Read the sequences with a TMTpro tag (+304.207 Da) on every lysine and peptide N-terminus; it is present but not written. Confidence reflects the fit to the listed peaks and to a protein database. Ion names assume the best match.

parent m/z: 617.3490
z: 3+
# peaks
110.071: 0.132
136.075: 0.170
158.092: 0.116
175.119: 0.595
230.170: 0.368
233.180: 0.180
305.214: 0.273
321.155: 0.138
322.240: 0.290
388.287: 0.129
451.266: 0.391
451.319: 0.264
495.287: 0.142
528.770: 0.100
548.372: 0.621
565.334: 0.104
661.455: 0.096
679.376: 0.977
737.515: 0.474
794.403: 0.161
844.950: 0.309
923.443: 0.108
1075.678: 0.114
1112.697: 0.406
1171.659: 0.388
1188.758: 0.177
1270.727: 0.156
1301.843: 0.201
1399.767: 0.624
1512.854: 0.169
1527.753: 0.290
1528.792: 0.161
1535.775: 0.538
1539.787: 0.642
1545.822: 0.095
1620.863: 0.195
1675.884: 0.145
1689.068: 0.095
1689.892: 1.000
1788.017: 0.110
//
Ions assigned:
- y5, 679.376
- b6, 1399.767
- y1, 175.119
- y3, 451.266
- b4, 1171.659
- intact tag, 305.214
- imm(Y), 136.075
- b7, 1512.854
- y6, 794.403
- b5, 1270.727
- b1, 495.287
- y2-NH3, 321.155
- y1-NH3, 158.092
- y7, 923.443
Candidates, best first:
1) W[Trp->Kynurenin]KEDVELYR: highly likely
PTMs: oxidation to kynurenine on W1 | Formula: C72[13C]14H134N16[15N]4O24 | Mass error: +1.1 ppm | Share of listed intensity explained: 38% | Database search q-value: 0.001 | From protein: Apolipoprotein A-I (Apoa1, Q00623) | Location: 131-139 | Taxon: Mus musculus | Precursor neutral mass: 1849.025 Da | Residues whose order the peaks leave open: none

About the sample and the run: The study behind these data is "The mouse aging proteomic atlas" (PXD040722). The sample was prepared from Mus musculus. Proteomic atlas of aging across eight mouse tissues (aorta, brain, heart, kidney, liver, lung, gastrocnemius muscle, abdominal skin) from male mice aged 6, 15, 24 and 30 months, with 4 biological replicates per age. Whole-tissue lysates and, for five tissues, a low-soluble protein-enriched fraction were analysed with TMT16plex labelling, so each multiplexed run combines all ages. Recorded for this sample: strain: C57BL/6J; genotype: wild type; mixed in run: ages 6, 15, 24 and 30 months. Protease used: trypsin. Instrument: Orbitrap Fusion Lumos.